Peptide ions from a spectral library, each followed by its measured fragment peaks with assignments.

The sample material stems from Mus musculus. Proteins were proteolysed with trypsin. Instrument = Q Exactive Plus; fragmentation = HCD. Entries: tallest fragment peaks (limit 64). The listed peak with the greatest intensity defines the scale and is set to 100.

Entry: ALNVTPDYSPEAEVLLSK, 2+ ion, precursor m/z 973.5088
[136.076:9] imm Y
[138.055:15]
[147.113:9] y1
[157.133:21] a2
[160.862:4]
[175.119:9]
[185.128:20] b2
[186.123:23] internal NV-CO
[201.123:16] internal VT
[204.086:13]
[213.087:12] internal PD
[214.118:23] internal NV
[216.097:20]
[228.133:15] internal LN
[234.145:10] y2
[242.150:4]
[282.181:5]
[297.155:17] internal NVT-H2O
[298.140:12] internal PEA
[299.171:75] b3
[315.167:20] internal NVT
[347.228:4] y3
[351.166:5]
[353.218:5]
[355.197:15]
[368.193:12]
[370.244:23] a4
[382.211:7]
[398.239:17] b4
[400.218:10]
[427.183:10] internal PEAE
[445.171:5]
[454.264:11]
[460.313:16] y4
[463.182:5] internal PDYS
[471.291:9] a5
[482.262:12] b5-NH3
[499.287:25] b5
[526.245:8]
[559.381:8] y5
[613.281:4]
[639.336:5] internal PEAEVL
[724.871:10]
[726.360:8]
[759.465:6] y7
[889.363:13]
[960.428:5]
[985.554:33] y9
[988.426:19]
[1012.571:5]
[1049.492:11]
[1072.591:16] y10
[1073.580:8]
[1074.552:10]
[1101.513:10]
[1214.600:10]
[1235.630:14]
[1350.686:4] y12
[1351.664:8]
[1364.639:8]
[1447.729:100] y13
[1548.783:25] y14
[1662.872:13]
[1664.861:5]
Probability: 0.99

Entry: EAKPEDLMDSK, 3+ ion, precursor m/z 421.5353
[88.040:11] imm D
[97.730:6]
[101.107:5] imm K
[102.055:11] a1
[104.053:31] imm M
[110.072:6]
[120.081:9]
[129.102:74] y1-H2O
[130.086:16] y1-NH3
[136.075:14]
[147.112:26] y1
[155.081:7]
[173.128:13]
[175.118:10]
[183.113:6]
[185.091:7]
[199.107:6]
[201.123:21]
[216.134:10] y2-H2O
[221.094:6]
[223.107:32]
[226.155:5]
[227.102:5]
[234.144:68] y2
[244.165:12]
[247.074:6]
[263.138:32]
[272.172:6]
[284.626:4]
[301.168:15]
[311.170:7] b3-H2O
[326.658:13]
[327.152:25]
[331.161:6] y3-H2O
[335.664:45]
[336.157:71]
[341.218:9]
[342.129:15] internal PED
[344.670:100]
[349.171:33] y3
[351.182:4]
[391.193:10]
[408.225:12] b4-H2O
[413.161:4]
[426.201:5]
[462.199:5] y4-H2O
[474.300:6]
[475.308:7]
[480.211:45] y4
[498.267:6]
[504.278:7]
[537.266:20] b5-H2O
[560.237:11]
[589.326:12]
[590.332:24]
[593.295:10] y5
[601.330:10]
[634.277:11]
[652.292:44] b6-H2O
[658.351:7]
[729.384:5]
[747.370:6]
[749.393:5]
[765.375:7] b7-H2O
Probability: 0.85
Other contenders: EAKPDELMDSK - 0.15

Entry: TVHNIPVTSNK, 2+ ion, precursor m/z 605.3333
[84.045:10]
[84.081:38] imm K-NH3
[86.097:31] imm L/I
[101.071:6]
[102.055:10]
[110.071:37] imm H
[120.081:8]
[129.102:100] y1-H2O
[130.086:13] y1-NH3
[147.113:26] y1
[155.118:10]
[173.128:23] a2
[175.119:8]
[198.123:5]
[201.123:7] b2
[216.134:22]
[219.116:14]
[226.118:7]
[228.134:5]
[240.135:6]
[244.128:5] y2-NH3
[247.110:5]
[252.109:13]
[253.091:7]
[258.144:11]
[261.155:6] y2
[262.152:5]
[263.105:9]
[275.169:5]
[338.181:14] b3
[346.123:4]
[347.178:5]
[348.190:7] y3
[365.193:11] internal HNI
[382.244:5]
[400.256:4]
[422.240:8]
[448.240:13]
[449.235:10] y4
[452.224:17] b4
[504.753:12]
[505.273:35] y9 2+
[514.264:5]
[548.269:15]
[551.280:6]
[565.308:13] b5
[614.298:7]
[645.356:35] y6
[680.320:8]
[727.384:8]
[758.440:9] y7
[798.422:8]
[809.368:13]
[861.425:6]
[862.402:4]
[863.378:4]
[872.484:14] y8
[880.403:37]
[895.473:19]
[961.462:7]
[962.471:15]
[1008.496:8]
[1009.525:8]
[1095.531:7]
Probability: 0.99

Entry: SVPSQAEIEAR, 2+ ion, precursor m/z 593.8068
[84.045:24] imm E-H2O
[84.081:55]
[86.097:100] imm L/I
[87.056:13]
[97.730:26]
[101.071:29] imm Q
[102.055:19] imm E
[110.071:46]
[112.051:15]
[112.087:14] imm R-NH3
[120.081:49]
[129.102:63]
[130.086:19]
[136.062:31]
[136.075:24]
[147.113:36]
[152.056:44]
[156.076:27]
[157.097:19]
[159.113:59] a2
[171.112:14]
[173.128:10]
[175.118:50] y1
[185.092:22]
[185.165:14]
[187.108:24] b2
[216.097:9]
[226.118:10]
[233.165:24]
[240.134:9]
[244.165:10]
[246.156:26] y2
[266.113:30]
[272.171:14]
[285.009:11]
[294.181:21]
[295.139:21] internal PSQ-H2O
[300.154:10]
[306.158:23]
[312.049:9]
[313.150:12] internal PSQ
[335.171:11]
[355.070:21]
[363.167:11]
[375.198:13] y3
[488.282:22] y4
[492.245:9] y9-NH3 2+
[500.756:66] y9 2+
[513.229:10] internal PSQAE
[518.266:9]
[521.217:16]
[617.326:28] y5
[631.338:12]
[633.293:15]
[662.344:12]
[687.362:13]
[688.361:58] y6
[799.399:9] y7-NH3
[816.419:43] y7
[886.420:9] y8-NH3
[889.444:11]
[903.453:63] y8
[913.420:14]
[1000.504:59] y9
Probability: 0.99